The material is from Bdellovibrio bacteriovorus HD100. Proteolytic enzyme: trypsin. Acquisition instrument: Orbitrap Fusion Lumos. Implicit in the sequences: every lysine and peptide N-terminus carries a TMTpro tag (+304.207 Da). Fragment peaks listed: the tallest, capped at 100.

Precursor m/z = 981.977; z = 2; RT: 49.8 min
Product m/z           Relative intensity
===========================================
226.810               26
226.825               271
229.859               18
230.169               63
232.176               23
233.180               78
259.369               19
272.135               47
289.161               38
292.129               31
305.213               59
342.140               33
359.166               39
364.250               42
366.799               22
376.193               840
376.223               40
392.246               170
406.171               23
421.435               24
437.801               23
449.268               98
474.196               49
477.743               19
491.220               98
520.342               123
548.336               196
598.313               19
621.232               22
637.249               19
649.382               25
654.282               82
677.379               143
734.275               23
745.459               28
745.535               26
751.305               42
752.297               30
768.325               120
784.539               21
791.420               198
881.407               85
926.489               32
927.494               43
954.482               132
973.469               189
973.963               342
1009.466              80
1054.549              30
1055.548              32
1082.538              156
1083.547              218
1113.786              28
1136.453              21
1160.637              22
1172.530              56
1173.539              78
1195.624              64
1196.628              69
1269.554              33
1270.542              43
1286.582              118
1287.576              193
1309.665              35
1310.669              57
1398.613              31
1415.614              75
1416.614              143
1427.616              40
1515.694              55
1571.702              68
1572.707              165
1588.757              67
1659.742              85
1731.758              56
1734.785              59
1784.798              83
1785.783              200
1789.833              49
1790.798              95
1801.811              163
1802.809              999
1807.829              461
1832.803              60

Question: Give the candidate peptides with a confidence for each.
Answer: SGVENYQINYDSNR (almost certain, 99%)

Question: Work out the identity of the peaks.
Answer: y3 (376.193), p-NH3++ isotope (973.963), b5 (791.420), b3 (548.336), p-NH3++ (973.469), b1 (392.246), b7 (1082.538), b4 (677.379), b6 (954.482), a3 (520.342), y6 (768.325), y10 (1286.582), b2 (449.268), y4 (491.220), y7 (881.407), y5 (654.282), y8 (1009.466), y9 isotope (1173.539), y11 (1415.614), b8 isotope (1196.628), y13 (1571.702), b8 (1195.624), cleaved tag (305.213), b9 isotope (1310.669), y9 (1172.530), y4-NH3 (474.196), y2-NH3 (272.135), a1 (364.250), y6-NH3 (751.305), y3-NH3 (359.166), y2 (289.161), b9 (1309.665), y10-NH3 (1269.554), a6 (926.489), a7 isotope (1055.548), int. YQ (292.129), a7 (1054.549), a4 (649.382), int. NYQ (406.171)

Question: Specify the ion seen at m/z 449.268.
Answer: mz=449.268; ion=b2; description=the first 2 residues (SG), charge 1+

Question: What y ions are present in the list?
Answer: y2, y3, y4, y5, y6, y7, y8, y9, y10, y11 and y13.

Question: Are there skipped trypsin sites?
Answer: No missed sites.